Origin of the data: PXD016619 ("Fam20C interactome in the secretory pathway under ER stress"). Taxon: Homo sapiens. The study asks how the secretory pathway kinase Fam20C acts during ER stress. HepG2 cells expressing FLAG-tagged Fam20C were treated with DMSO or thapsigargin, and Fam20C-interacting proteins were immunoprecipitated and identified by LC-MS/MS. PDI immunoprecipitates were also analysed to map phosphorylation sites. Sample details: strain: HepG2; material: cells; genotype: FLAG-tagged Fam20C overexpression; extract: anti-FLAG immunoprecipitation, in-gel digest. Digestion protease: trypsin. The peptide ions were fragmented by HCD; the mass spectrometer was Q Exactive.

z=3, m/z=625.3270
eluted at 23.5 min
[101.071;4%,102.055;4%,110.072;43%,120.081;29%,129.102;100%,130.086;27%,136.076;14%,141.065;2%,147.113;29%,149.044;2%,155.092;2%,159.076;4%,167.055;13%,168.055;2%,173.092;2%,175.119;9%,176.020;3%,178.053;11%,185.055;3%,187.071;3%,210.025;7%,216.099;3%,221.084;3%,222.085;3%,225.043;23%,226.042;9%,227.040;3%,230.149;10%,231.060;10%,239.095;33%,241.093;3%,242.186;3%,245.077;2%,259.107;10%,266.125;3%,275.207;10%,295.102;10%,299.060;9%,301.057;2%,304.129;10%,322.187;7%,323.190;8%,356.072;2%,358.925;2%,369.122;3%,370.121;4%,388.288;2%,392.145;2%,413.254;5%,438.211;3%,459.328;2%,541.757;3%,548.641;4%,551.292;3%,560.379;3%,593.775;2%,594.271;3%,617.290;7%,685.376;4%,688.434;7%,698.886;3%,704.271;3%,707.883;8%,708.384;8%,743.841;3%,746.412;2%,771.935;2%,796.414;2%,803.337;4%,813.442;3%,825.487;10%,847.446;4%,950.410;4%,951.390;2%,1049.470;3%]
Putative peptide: N[Deamidated]DTKEDVFVHQTAIKK, 0.98
Modified residues: deamidation on N1 | Monoisotopic mass: 1872.9581 Da | Error: +0.5 ppm | Matched intensity: 56% | Backbone bonds with an ion: 13 of 15 | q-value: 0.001 | Measured neutral mass: 1872.959 Da
Fragment annotation: 129.102 (y1-H2O+); 110.072 (H immonium); 147.113 (y1+); 120.081 (F immonium); 130.086 (y1-NH3+); 275.207 (y2+); 231.060 (b2+); 825.487 (y7+); 708.384 (y12++ isotope); 707.883 (y12++); 688.434 (y6+); 413.254 (y7++); 950.410 (b8+); 548.641 (y14+++); 101.071 (Q immonium); 803.337 (b7+); 102.055 (E immonium); 813.442 (y14-H2O++); 560.379 (y5+); 438.211 (internal HQTA); 594.271 (b10++ isotope); 743.841 (b13++); 704.271 (b6+); 698.886 (y12-H2O++); 1049.470 (b9+); 459.328 (y4+); 593.775 (b10++); 388.288 (y3+); 771.935 (y13++)